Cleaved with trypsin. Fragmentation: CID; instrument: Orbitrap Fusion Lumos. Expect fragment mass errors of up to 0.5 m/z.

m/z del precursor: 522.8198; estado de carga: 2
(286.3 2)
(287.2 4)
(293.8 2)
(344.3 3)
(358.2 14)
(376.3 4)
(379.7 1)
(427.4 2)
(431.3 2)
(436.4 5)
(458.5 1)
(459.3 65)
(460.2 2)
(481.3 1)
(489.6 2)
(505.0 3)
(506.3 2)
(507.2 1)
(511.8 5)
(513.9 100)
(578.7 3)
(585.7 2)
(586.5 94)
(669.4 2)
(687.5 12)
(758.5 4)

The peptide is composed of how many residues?
7 amino acid residues.

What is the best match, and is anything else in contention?
(ac)-MIATPLK(tmt)
Estimated probability: 99%

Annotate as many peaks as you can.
{"b2": 287.2, "y4++": 344.3, "b3": 358.2, "y1": 376.3, "a4": 431.3, "y6++": 436.4, "b4": 459.3, "b4 iso1": 460.2, "precursor-H2O++": 513.9, "y3": 586.5, "b6": 669.4, "y4": 687.5, "y5": 758.5}

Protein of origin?
Mis18-binding protein 1 (MIS18BP1, Q6P0N0), residues 1 to 7.